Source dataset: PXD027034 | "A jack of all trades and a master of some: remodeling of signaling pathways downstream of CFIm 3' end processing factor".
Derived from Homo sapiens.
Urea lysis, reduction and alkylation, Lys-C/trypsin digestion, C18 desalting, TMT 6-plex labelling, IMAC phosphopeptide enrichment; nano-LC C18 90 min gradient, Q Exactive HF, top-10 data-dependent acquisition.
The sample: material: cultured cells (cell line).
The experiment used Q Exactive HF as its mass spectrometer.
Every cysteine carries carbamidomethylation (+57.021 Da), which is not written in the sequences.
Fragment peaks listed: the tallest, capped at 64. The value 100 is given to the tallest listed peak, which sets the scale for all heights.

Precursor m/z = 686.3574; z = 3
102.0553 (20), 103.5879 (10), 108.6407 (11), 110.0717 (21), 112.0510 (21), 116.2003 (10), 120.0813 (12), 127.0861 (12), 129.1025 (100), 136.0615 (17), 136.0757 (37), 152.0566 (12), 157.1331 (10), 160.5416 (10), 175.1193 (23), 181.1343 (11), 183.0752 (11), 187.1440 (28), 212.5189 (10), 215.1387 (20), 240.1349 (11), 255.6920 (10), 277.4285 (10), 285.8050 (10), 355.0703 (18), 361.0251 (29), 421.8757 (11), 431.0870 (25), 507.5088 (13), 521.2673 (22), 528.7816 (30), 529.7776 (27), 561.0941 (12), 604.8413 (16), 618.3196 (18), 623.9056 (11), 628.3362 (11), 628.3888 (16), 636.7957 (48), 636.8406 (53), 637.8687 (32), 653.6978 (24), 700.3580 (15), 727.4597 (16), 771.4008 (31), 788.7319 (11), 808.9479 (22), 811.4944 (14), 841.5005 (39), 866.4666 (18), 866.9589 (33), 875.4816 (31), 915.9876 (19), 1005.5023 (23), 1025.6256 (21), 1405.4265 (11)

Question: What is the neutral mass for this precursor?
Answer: 2056.050 Da, the result of (m/z minus 1.00728) times 3.

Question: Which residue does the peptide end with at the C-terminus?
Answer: The residue is lysine (K).

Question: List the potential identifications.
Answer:
#1 KVDGSVNAYAINVS[Phospho]QKRK: 99%

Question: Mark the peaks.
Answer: 129.10 = y1-H2O; 136.08 = imm Y; 628.39 = y5-H3PO4; 653.70 = prec-H3PO4+++; 700.36 = b7; 727.46 = y6-H3PO4; 771.40 = b8; 808.95 = y15-H3PO4++; 841.50 = y7-H3PO4; 866.47 = y16-H3PO4++; 866.96 = y16-H3PO4++ 13C; 915.99 = y17-H3PO4++; 1005.50 = b10; 1025.63 = y9-H3PO4

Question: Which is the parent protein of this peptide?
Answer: U4/U6.U5 small nuclear ribonucleoprotein 27 kDa protein (SNRNP27, Q8WVK2), residues 119 to 136.

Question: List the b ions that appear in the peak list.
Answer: b7, b8 and b10.

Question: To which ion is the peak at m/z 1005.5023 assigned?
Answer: m/z 1005.5023 is assigned as b10, that is, the first 10 residues (KVDGSVNAYA), charge 1+.

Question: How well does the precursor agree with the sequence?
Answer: Compared with the calculated m/z (686.3562), the error amounts to +1.8 ppm.